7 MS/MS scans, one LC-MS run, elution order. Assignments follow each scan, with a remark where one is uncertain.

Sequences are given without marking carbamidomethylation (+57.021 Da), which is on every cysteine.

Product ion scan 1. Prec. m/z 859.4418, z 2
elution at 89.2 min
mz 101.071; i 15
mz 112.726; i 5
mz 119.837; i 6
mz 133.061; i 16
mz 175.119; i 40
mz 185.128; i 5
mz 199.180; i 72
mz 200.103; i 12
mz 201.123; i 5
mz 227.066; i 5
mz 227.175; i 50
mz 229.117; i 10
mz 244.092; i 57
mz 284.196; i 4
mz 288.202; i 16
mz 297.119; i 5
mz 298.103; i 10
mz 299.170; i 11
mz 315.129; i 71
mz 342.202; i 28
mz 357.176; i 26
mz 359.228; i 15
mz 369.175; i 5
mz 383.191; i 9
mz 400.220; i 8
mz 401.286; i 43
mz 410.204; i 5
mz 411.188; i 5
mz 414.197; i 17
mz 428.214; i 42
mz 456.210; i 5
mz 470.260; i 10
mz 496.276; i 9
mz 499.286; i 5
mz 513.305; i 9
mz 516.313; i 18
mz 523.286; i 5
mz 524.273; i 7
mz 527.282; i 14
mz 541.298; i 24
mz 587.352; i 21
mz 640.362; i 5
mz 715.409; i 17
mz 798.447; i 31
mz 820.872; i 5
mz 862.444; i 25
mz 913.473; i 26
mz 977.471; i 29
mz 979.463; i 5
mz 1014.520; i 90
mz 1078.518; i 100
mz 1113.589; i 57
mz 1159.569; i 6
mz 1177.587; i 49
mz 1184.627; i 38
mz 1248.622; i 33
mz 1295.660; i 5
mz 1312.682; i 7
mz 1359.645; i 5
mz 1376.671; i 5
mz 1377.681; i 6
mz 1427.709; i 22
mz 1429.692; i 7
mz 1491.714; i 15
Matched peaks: 175.12 [y1]; 288.20 [y2]; 401.29 [y3]; 516.31 [y4]; 587.35 [y5]; 715.41 [y6]; 862.44 [y7]; 977.47 [y8]; 1078.52 [y9]; 1177.59 [y10]; 1248.62 [y11]; 1376.67 [y12]; 1491.71 [y13]; 227.18 [b2]; 342.20 [b3]; 470.26 [b4]; 541.30 [b5]; 640.36 [b6]; 499.29 [y4-NH3]; 798.45 [y7-CH4SO]; 913.47 [y8-CH4SO]; 1014.52 [y9-CH4SO]; 1113.59 [y10-CH4SO]; 1159.57 [y10-H2O]; 1184.63 [y11-CH4SO]; 1312.68 [y12-CH4SO]; 1359.65 [y12-NH3]; 1427.71 [y13-CH4SO]; 523.29 [b5-H2O]; 524.27 [b5-NH3]; 199.18 [a2]; 513.31 [a5]; 200.10 [int. QA]; 201.12 [int. VT]; 229.12 [int. LD]; 244.09 [int. DQ]; 299.17 [int. QAV]; 315.13 [int. DQA]; 357.18 [int. LDQ]; 400.22 [int. QAVT]; 414.20 [int. DQAV]; 428.21 [int. LDQA]; 101.07 [immonium Q]; 1377.68 [y12 iso1]
Best candidate: ILDQAVTDM[Oxidation]QADLIR [99%]
PTMs: oxidation on M9
Precursor error: -1.5 ppm
Protein: Membrane-associated 30 kDa chloroplastic (D9Q98_001461, A0A9D4U1Y9)
Measured neutral mass: 1716.869 Da
Order not fixed by the main ion series: none

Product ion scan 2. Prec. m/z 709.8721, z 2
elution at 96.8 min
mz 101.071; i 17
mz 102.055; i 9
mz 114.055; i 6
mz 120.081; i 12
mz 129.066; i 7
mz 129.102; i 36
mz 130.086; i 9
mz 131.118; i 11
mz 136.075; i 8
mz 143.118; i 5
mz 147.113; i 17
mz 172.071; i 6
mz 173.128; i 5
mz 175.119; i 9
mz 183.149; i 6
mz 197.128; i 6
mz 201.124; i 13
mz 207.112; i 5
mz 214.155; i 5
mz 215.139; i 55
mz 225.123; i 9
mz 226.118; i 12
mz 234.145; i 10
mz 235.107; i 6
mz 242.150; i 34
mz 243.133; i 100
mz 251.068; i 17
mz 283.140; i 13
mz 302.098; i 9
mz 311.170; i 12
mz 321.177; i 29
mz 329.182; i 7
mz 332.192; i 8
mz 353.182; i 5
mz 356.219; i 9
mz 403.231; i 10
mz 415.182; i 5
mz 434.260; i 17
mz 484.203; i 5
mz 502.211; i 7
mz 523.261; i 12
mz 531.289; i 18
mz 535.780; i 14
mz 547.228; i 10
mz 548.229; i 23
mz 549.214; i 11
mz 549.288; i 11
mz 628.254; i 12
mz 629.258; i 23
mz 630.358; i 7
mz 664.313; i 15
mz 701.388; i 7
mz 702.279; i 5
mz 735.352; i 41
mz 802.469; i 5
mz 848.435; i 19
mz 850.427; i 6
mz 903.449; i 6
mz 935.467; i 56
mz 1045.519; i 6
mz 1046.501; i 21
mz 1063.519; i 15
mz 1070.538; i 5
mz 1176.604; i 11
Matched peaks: 147.11 [y1]; 234.15 [y2]; 321.18 [y3]; 434.26 [y4]; 549.29 [y5]; 664.31 [y6]; 735.35 [y7]; 848.44 [y8]; 935.47 [y9]; 1063.52 [y10]; 1176.60 [y11]; 243.13 [b2]; 356.22 [b3]; 129.10 [y1-H2O]; 130.09 [y1-NH3]; 1045.52 [y10-H2O]; 1046.50 [y10-NH3]; 523.26 [y10-H2O 2+]; 225.12 [b2-H2O]; 215.14 [a2]; 173.13 [int. SI-CO]; 201.12 [int. SI]; 214.16 [int. IQ-CO]; 242.15 [int. IQ]; 302.10 [int. ADD]; 311.17 [int. IQS-H2O]; 329.18 [int. IQS]; 415.18 [int. IADD]; 101.07 [immonium Q]; 102.06 [immonium E]
Best candidate: LEIQSIADDISSK [99%]
PTMs: none
Precursor error: -0.3 ppm
Protein: Cytochrome b6 (petB, P56321)
Measured neutral mass: 1417.730 Da
Order not fixed by the main ion series: L1-E2

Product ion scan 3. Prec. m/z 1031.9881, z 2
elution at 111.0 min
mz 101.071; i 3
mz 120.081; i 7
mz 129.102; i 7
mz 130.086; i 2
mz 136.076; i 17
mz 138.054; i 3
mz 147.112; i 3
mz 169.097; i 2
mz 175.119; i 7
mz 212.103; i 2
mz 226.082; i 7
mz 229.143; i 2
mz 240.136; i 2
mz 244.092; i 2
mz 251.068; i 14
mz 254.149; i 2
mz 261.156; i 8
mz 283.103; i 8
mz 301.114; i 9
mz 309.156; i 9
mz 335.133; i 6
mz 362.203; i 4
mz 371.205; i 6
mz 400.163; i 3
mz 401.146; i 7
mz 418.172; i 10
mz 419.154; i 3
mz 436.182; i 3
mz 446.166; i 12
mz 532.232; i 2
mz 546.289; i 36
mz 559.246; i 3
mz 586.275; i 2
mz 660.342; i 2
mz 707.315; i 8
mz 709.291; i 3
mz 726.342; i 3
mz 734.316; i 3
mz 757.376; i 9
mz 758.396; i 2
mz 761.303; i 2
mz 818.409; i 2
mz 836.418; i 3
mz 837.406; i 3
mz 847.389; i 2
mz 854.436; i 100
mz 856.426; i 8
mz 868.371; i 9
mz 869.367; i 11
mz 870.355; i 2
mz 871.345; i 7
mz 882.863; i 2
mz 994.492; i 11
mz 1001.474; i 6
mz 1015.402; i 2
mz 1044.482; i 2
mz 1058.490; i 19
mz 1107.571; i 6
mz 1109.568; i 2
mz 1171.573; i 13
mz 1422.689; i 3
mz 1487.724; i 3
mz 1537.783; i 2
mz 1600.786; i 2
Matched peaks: 147.11 [y1]; 261.16 [y3]; 362.20 [y4]; 546.29 [y6]; 757.38 [y8]; 854.44 [y9]; 1001.47 [y10]; 1058.49 [y11]; 1171.57 [y12]; 244.09 [b2]; 301.11 [b3]; 129.10 [y1-H2O]; 130.09 [y1-NH3]; 836.42 [y9-H2O]; 837.41 [y9-NH3]; 994.49 [y11-CH4SO]; 1107.57 [y12-CH4SO]; 226.08 [b2-H2O]; 283.10 [b3-H2O]; 446.17 [b4-H2O]; 559.25 [b5-H2O]; 761.30 [b7-H2O]; 1044.48 [b10-H2O]; 212.10 [int. PN]; 309.16 [int. PPN]; 335.13 [int. NGY]; 136.08 [immonium Y]
Best candidate: ENGYLDSLLGM[Oxidation]PPNPSTGGK [99%]
PTMs: oxidation on M11
Precursor error: -2.9 ppm
Protein: Cytochrome c peroxidase, mitochondrial (D9Q98_009390, A0A9D4TPD1)
Measured neutral mass: 2061.962 Da
Order not fixed by the main ion series: E1-N2, Y4-L8, P13-N14, P15-S16

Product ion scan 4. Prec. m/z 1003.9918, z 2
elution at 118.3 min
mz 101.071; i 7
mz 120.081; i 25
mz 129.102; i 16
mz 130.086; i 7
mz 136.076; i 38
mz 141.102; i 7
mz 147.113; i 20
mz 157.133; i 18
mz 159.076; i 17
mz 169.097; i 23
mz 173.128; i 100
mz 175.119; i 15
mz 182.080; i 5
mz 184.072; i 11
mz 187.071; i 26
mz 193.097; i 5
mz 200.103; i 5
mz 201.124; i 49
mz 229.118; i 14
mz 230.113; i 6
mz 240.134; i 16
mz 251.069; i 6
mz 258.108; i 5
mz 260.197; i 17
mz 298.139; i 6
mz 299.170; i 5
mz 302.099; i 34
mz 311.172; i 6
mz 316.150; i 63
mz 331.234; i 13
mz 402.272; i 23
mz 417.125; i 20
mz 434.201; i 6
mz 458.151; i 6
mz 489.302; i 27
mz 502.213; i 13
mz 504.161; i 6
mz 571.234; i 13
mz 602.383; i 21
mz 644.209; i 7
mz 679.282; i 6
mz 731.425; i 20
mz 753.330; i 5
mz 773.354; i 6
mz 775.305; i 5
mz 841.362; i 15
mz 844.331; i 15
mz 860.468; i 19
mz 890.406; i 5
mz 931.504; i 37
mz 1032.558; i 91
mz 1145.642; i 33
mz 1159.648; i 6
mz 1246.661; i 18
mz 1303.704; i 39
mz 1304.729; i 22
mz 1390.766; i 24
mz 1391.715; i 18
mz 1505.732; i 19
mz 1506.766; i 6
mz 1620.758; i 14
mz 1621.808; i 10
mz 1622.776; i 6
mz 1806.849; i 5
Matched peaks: 147.11 [y1]; 260.20 [y2]; 331.23 [y3]; 402.27 [y4]; 489.30 [y5]; 602.38 [y6]; 731.43 [y7]; 860.47 [y8]; 931.50 [y9]; 1032.56 [y10]; 1145.64 [y11]; 1303.70 [y13]; 1806.85 [y18]; 201.12 [b2]; 316.15 [b3]; 502.21 [b5]; 129.10 [y1-H2O]; 130.09 [y1-NH3]; 298.14 [b3-H2O]; 844.33 [b9-H2O]; 173.13 [a2]; 159.08 [int. GT]; 187.07 [int. DA]; 229.12 [int. ID]; 230.11 [int. SAA]; 302.10 [int. DAD]; 417.13 [int. DADD]
Best candidate: SIDADDSGTITAEELSAALK [99%]
PTMs: none
Precursor error: -0.1 ppm
Protein: non-specific serine/threonine protein kinase (D9Q98_000813, A0A9D4TYR1)
Measured neutral mass: 2005.969 Da
Order not fixed by the main ion series: S1-I2, A4-D5, D6-S7, G8-T9

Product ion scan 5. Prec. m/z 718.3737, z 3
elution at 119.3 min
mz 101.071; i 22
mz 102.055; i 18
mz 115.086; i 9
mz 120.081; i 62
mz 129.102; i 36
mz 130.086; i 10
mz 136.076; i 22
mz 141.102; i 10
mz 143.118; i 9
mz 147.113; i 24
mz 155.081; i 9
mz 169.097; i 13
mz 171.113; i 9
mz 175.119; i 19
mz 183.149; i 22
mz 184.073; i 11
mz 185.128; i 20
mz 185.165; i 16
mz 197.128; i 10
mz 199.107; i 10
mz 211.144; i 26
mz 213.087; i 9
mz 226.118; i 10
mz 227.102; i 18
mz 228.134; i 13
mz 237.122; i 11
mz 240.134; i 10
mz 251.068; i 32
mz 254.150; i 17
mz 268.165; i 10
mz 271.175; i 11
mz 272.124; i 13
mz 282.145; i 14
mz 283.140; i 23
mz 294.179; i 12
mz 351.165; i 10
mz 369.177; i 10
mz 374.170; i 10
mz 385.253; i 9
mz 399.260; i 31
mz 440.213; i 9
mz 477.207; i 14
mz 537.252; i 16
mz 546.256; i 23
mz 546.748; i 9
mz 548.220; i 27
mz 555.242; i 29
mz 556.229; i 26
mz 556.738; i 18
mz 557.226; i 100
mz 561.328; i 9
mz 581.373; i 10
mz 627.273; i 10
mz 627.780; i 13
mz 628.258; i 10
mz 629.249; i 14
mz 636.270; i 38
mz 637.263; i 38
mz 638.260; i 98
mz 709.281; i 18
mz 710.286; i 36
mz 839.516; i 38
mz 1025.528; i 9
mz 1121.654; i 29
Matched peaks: 385.25 [y3]; 839.52 [y7]; 1121.65 [y10]; 561.33 [y10 2+]; 254.15 [b3-CH4SO]; 101.07 [immonium Q]; 102.06 [immonium E]
Best candidate: VM[Oxidation]AENGDSVLPGQPLMIIRP [60%]
Measured neutral mass: 2152.099 Da

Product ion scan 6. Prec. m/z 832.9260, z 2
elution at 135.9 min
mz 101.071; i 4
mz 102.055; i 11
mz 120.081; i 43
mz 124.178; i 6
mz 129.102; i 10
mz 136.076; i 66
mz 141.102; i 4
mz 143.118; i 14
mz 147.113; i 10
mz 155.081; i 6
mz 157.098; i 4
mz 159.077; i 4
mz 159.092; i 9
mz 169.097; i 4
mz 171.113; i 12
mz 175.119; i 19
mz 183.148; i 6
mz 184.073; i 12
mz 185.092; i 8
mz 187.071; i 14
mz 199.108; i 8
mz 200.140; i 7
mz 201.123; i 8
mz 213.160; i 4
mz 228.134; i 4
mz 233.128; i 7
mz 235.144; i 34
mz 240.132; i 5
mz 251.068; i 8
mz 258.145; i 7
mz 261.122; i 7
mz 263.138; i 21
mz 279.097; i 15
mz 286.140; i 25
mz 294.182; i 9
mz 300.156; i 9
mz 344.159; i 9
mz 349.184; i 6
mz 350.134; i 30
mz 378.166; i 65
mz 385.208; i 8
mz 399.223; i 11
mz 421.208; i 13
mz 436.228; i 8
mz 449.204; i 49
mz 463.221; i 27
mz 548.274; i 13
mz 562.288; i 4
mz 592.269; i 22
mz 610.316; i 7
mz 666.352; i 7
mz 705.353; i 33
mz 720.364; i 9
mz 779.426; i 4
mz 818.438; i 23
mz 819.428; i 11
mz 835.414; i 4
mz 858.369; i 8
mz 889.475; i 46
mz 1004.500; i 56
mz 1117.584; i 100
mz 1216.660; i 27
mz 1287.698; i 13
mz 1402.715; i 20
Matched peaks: 175.12 [y1]; 349.18 [y3]; 463.22 [y4]; 592.27 [y5]; 705.35 [y6]; 818.44 [y7]; 889.48 [y8]; 1004.50 [y9]; 1117.58 [y10]; 1216.66 [y11]; 1287.70 [y12]; 1402.72 [y13]; 263.14 [b2]; 378.17 [b3]; 449.20 [b4]; 548.27 [b5]; 235.14 [a2]; 421.21 [a4]; 143.12 [int. AV-CO]; 159.08 [int. DA-CO]; 171.11 [int. AV]; 187.07 [int. DA]; 213.16 [int. VL]; 279.10 [int. YD]; 286.14 [int. DAV]; 300.16 [int. LDA]; 350.13 [int. YDA]; 399.22 [int. DAVL]; 102.06 [immonium E]; 136.08 [immonium Y]
Best candidate: VYDAVLDALLENSSR [99%]
PTMs: none
Precursor error: -2.6 ppm
Protein: NAD(P)-binding domain-containing protein (D9Q98_000565, A0A9D4TYC5)
Measured neutral mass: 1663.837 Da
Order not fixed by the main ion series: V1-Y2

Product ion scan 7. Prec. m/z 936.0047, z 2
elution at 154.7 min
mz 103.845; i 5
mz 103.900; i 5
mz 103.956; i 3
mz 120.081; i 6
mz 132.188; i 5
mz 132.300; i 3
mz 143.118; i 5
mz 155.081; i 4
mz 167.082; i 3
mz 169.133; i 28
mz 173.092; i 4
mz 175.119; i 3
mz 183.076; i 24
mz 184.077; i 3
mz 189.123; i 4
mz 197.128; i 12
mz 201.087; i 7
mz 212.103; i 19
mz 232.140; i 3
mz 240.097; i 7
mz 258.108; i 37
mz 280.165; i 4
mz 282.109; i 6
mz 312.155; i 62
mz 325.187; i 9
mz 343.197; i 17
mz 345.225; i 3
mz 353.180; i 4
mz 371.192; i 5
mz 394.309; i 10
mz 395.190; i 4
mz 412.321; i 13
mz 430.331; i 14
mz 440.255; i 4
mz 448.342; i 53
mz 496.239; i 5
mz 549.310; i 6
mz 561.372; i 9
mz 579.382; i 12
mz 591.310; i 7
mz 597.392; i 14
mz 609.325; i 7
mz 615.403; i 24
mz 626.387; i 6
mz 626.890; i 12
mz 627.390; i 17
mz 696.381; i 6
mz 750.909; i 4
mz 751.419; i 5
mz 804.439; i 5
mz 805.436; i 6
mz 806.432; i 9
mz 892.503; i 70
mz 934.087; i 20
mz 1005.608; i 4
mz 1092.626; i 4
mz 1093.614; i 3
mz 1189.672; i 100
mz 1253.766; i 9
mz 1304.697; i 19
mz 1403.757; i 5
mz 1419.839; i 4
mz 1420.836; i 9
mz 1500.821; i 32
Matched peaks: 175.12 [y1]; 232.14 [y2]; 345.23 [y3]; 549.31 [y5]; 696.38 [y6]; 892.50 [y8]; 1092.63 [y10]; 1189.67 [y11]; 1304.70 [y12]; 1403.76 [y13]; 1500.82 [y14]; 750.91 [y14 2+]; 201.09 [b2]; 258.11 [b3]; 371.19 [b4]; 183.08 [b2-H2O]; 240.10 [b3-H2O]; 353.18 [b4-H2O]; 173.09 [a2]; 343.20 [a4]; 169.13 [int. PV-CO]; 197.13 [int. PV]; 312.16 [int. PVD]; 496.24 [int. PVDPS]; 609.33 [int. PVDPSI]; 120.08 [immonium F]
Best candidate: EAGLPVDPSIPVFGFIGR [99%]
PTMs: none
Precursor error: -2.2 ppm
Protein: Starch synthase, chloroplastic/amyloplastic (D9Q98_001920, A0A9D4TWM7)
Measured neutral mass: 1869.995 Da
Order not fixed by the main ion series: E1-A2, S9-I10, P11-V12, G14-F15

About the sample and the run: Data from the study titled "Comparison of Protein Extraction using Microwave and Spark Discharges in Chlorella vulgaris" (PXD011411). Biological source: Chlorella vulgaris. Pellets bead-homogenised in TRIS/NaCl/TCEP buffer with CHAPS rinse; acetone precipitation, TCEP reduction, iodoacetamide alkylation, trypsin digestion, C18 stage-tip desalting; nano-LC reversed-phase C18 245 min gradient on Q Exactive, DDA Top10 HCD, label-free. Experimental condition: material: whole cells; treatment: spark discharge; extract: pellet; time: directly processed. Protein digestion was performed with trypsin. The instrument in this experiment was Q Exactive; ions were fragmented by HCD.